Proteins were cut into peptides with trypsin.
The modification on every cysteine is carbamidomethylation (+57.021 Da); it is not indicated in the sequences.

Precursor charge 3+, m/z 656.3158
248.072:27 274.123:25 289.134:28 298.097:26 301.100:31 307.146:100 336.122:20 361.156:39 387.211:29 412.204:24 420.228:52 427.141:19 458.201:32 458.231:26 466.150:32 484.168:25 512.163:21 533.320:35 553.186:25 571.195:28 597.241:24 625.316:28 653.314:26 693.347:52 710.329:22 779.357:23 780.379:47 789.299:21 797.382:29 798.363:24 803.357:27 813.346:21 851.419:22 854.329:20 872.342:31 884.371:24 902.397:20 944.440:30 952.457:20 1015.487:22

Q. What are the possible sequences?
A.
* IIQ(deam)CHGSFATASCLICK [90%]

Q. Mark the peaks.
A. 248.072 int. SC; 274.123 int. CL; 289.134 y2-H2O; 298.097 int. CH; 307.146 y2; 361.156 int. SCL; 387.211 int. CLI; 420.228 y3; 427.141 int. Q(deam)CH; 484.168 int. Q(deam)CHG; 533.320 y4; 625.316 a5; 653.314 b5; 693.347 y5; 710.329 b6; 779.357 b7-H2O; 780.379 y6; 797.382 b7; 851.419 y7; 902.397 b16-NH3²⁺; 944.440 b8; 952.457 y8; 1015.487 b9

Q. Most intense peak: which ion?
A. For m/z 307.146, the assignment is y2: the last 2 residues (CK), charge 1+.

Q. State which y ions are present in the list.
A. y2, y3, y4, y5, y6, y7 and y8.

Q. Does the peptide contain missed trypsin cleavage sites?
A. No.